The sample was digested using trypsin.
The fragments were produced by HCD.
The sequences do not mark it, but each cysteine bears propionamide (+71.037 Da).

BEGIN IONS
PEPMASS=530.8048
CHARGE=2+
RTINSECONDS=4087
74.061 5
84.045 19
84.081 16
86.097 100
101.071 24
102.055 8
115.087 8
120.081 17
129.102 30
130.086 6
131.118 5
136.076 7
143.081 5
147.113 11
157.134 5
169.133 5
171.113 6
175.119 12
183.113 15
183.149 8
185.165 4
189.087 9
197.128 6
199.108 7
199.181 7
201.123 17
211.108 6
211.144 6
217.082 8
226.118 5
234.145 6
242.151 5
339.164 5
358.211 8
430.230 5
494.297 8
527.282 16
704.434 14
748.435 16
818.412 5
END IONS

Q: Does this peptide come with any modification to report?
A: None.

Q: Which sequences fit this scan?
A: EVQPIFLSK
Match probability: 98%
Other possibilities: none found

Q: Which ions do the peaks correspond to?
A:
| m/z | ion |
|---|---|
| 84.045 | imm. E-H2O |
| 84.081 | imm. K-NH3 |
| 86.097 | imm. L/I |
| 101.071 | imm. Q |
| 102.055 | a1 |
| 120.081 | imm. F |
| 129.102 | y1-H2O |
| 130.086 | y1-NH3 |
| 147.113 | y1 |
| 183.149 | int. PI-CO |
| 201.123 | a2 |
| 211.108 | b2-H2O |
| 211.144 | int. PI |
| 226.118 | int. QP |
| 234.145 | y2 |
| 339.164 | b3-H2O |
| 358.211 | int. PIF |
| 494.297 | y4 |
| 704.434 | y6 |

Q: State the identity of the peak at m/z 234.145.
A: Identity of m/z 234.145: y2 - the last 2 residues (SK), charge 1+.

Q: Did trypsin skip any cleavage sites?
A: No.

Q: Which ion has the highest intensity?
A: The ion imm. L/I gives the peak at m/z 86.097; it corresponds to the immonium ion of leucine or isoleucine.

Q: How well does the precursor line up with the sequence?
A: With a calculated m/z of 530.8055, the error comes to -1.3 ppm.